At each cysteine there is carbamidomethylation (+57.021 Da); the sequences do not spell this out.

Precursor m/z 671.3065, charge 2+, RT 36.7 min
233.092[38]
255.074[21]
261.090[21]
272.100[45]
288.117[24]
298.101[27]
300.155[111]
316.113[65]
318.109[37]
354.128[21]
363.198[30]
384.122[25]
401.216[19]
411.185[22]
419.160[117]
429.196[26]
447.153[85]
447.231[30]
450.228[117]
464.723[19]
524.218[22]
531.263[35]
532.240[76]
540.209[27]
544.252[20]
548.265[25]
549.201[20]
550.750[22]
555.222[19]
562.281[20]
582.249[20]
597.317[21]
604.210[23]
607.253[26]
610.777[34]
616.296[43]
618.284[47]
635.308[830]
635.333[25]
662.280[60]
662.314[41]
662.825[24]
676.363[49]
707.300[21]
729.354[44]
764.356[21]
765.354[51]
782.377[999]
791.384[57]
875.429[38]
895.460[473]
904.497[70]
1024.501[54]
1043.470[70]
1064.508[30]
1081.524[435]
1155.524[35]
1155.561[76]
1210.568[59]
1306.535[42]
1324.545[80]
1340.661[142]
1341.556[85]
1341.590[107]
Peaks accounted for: 363.198 [y3], 450.228 [y4], 635.308 [y6], 782.377 [y7], 895.460 [y8], 1024.501 [y9], 1081.524 [y10], 1210.568 [y11], 261.090 [b2], 318.109 [b3], 447.153 [b4], 707.300 [b6], 618.284 [y6-NH3], 765.354 [y7-NH3], 233.092 [a2], 419.160 [a4], 298.101 [int. EGE-H2O], 300.155 [int. GEL], 316.113 [int. EGE], 429.196 [int. EGEL]
First choice: MEGELFGQSTSR (high)
Modifications: none
Formula: C55H88N16O21S
Calculated monoisotopic mass: 1340.6031 Da
Precursor mass error: -3.4 ppm
Explained intensity: 67%
Bond coverage: 8 of 11
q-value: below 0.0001

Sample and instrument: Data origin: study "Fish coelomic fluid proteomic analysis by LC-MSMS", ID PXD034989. The protease used was trypsin. Note that the instrument was timsTOF Pro.